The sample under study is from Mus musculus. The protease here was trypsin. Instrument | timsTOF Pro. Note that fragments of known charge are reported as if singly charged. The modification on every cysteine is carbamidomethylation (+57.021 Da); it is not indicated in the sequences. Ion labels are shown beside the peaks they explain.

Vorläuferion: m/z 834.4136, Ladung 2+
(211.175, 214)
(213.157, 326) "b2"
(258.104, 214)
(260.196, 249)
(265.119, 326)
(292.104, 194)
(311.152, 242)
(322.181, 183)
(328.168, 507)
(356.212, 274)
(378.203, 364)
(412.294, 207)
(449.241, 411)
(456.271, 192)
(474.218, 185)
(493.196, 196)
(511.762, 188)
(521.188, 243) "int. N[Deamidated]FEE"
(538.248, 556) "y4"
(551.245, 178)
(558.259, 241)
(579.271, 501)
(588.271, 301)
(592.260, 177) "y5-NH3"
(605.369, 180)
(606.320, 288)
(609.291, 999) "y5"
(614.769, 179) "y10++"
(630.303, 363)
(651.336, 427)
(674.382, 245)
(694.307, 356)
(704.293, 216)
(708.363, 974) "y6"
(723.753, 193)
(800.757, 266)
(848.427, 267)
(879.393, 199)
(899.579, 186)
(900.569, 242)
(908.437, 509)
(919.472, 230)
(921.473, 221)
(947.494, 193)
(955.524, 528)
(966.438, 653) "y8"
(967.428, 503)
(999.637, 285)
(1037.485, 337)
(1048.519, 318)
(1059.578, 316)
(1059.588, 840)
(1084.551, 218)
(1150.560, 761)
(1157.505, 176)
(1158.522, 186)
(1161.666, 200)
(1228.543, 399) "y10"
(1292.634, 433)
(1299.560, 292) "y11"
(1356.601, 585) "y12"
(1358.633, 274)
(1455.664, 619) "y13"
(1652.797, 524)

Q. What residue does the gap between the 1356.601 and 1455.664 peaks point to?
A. Observed difference: 99.063. Matching residue: valine (V). Residue mass: 99.068.

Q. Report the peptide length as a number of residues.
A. Its length is 15 residues.

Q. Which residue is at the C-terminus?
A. K (lysine).

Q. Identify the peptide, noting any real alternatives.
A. VLVGAN[Deamidated]FEEVAFDEK [95%]

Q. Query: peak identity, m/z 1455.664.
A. The ion observed at m/z 1455.664 is y13. It represents the last 13 residues (VGANFEEVAFDEK), charge 1+.

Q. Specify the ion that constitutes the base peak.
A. m/z 609.291 is due to y5, that is, the last 5 residues (AFDEK), charge 1+.

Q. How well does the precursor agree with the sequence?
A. Against the calculated m/z of 834.4118, the error is +2.2 ppm.

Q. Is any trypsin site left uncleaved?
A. Missed cleavages: none.